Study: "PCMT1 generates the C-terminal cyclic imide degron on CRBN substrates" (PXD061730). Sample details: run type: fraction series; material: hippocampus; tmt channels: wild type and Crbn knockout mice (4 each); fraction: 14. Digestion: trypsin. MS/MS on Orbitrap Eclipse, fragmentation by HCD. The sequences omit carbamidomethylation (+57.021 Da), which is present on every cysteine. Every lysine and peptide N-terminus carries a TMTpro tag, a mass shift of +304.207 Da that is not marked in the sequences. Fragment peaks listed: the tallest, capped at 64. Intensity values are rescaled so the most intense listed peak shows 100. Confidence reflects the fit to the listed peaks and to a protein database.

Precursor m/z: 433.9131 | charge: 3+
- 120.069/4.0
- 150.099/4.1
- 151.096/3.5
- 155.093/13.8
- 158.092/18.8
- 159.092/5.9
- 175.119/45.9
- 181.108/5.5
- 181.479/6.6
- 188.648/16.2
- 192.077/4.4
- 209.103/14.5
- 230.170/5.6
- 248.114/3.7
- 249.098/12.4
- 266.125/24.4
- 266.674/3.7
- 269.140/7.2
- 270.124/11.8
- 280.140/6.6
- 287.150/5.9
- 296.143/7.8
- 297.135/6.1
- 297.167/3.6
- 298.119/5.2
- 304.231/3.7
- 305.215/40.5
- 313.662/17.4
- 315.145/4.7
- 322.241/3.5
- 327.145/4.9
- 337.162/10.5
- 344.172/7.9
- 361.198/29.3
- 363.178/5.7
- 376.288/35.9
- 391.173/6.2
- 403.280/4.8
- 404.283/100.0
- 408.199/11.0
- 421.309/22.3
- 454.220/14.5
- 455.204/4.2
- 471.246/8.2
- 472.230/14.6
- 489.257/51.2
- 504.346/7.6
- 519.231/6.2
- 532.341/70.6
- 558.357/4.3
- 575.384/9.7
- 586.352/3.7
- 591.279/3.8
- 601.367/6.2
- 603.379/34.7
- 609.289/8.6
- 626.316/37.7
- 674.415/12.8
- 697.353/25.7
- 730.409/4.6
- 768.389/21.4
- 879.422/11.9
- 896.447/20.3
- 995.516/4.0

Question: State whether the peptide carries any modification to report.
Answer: No reportable modification.

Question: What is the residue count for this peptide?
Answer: The peptide has 8 residues.

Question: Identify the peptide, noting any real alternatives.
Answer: VQAAHQWR
Est. probability: 99%

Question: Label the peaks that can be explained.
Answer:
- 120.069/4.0 unknown
- 150.099/4.1 unknown
- 151.096/3.5 unknown
- 155.093/13.8 unknown
- 158.092/18.8 y1-NH3+
- 159.092/5.9 immonium W
- 175.119/45.9 y1+
- 181.108/5.5 int. AH-CO
- 181.479/6.6 unknown
- 188.648/16.2 unknown
- 192.077/4.4 unknown
- 209.103/14.5 int. AH
- 230.170/5.6 unknown
- 248.114/3.7 unknown
- 249.098/12.4 unknown
- 266.125/24.4 int. HQ
- 266.674/3.7 unknown
- 269.140/7.2 unknown
- 270.124/11.8 unknown
- 280.140/6.6 int. AAH
- 287.150/5.9 int. QW-CO
- 296.143/7.8 unknown
- 297.135/6.1 unknown
- 297.167/3.6 unknown
- 298.119/5.2 unknown
- 304.231/3.7 unknown
- 305.215/40.5 whole tag
- 313.662/17.4 y4++
- 315.145/4.7 int. QW
- 322.241/3.5 unknown
- 327.145/4.9 unknown
- 337.162/10.5 int. AHQ
- 344.172/7.9 y2-NH3+
- 361.198/29.3 y2+
- 363.178/5.7 unknown
- 376.288/35.9 a1+
- 391.173/6.2 unknown
- 403.280/4.8 unknown
- 404.283/100.0 b1+
- 408.199/11.0 int. QAAH
- 421.309/22.3 unknown
- 454.220/14.5 unknown
- 455.204/4.2 unknown
- 471.246/8.2 y3-H2O+
- 472.230/14.6 y3-NH3+
- 489.257/51.2 y3+
- 504.346/7.6 a2+
- 519.231/6.2 unknown
- 532.341/70.6 b2+
- 558.357/4.3 unknown
- 575.384/9.7 a3+
- 586.352/3.7 b3-NH3+
- 591.279/3.8 unknown
- 601.367/6.2 unknown
- 603.379/34.7 b3+
- 609.289/8.6 y4-NH3+
- 626.316/37.7 y4+
- 674.415/12.8 b4+
- 697.353/25.7 y5+
- 730.409/4.6 unknown
- 768.389/21.4 y6+
- 879.422/11.9 y7-NH3+
- 896.447/20.3 y7+
- 995.516/4.0 unknown

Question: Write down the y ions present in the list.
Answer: y1, y2, y3, y4, y5, y6 and y7.

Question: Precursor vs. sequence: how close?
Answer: The m/z calculates to 433.9129, so the error is +0.5 ppm.

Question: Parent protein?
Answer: Voltage-dependent calcium channel subunit alpha-2/delta-1 (CACNA2D1, P54289, Homo sapiens), residues 107 to 114 (other genes whose proteins hold it: 1).